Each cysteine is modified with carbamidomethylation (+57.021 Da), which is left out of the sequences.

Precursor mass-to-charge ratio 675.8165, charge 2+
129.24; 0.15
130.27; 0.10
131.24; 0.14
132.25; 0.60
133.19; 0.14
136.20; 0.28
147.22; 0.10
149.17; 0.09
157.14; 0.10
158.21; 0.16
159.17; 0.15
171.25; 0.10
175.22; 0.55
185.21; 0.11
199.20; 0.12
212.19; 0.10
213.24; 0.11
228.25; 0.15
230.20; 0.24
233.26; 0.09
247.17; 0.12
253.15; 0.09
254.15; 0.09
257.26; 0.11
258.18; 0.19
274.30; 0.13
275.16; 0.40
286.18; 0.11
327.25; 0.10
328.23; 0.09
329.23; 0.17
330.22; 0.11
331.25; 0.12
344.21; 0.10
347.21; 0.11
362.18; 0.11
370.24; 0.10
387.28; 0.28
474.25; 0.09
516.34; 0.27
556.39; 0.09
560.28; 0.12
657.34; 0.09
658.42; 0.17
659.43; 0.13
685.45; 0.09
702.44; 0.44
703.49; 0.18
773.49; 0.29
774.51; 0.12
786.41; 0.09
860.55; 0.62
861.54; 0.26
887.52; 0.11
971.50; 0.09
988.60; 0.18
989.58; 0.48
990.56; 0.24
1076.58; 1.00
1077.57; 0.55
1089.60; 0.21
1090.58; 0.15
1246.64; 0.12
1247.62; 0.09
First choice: NCSESAWELVR [99%]
Chemical formula: C56H87N17O20S
Calculated monoisotopic mass: 1349.6034 Da
Matched intensity: 52%
Bond coverage: 8 of 10
From protein: Uncharacterized protein (Tb09.160.1790, Q38FL2)
Location: 281-291
Taxon: Trypanosoma brucei
Precursor neutral mass: 1349.618 Da
Residues the ladder does not order: N1-C2, E8-L9
Peaks accounted for:
y1 +R	175.22
y2 +V	274.30
y4 +EL	516.34
y5 +W	702.44
y6 +A	773.49
y7 +S	860.55
y8 +E	989.58
y9 +S	1076.58
b2 +NC	275.16
b3 +S	362.18
y1-H2O	157.14
y5-NH3	685.45
b2-NH3	258.18
b3-H2O	344.21
b4-NH3	474.25
b5-H2O	560.28
a2	247.17
y2-NH3 or b2-H2O	257.26
y3 or y6 2+	387.28
immonium W	159.17
y5 isotope	703.49
y6 isotope	774.51
y7 isotope	861.54
y8 isotope	990.56

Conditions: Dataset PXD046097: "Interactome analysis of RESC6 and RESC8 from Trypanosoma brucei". The sample is from Trypanosoma brucei. Recorded for this sample: strain: procyclic form 29-13; material: mitochondrial extract; extract: streptavidin pulldown of biotinylated proteins; genotype: RESC8-TurboID, RESC14 RNAi. Peptides were produced with trypsin as the protease. How were the spectra acquired? On Orbitrap Fusion Lumos, using HCD. Fragments were measured at unit resolution, so match them within 0.5 m/z.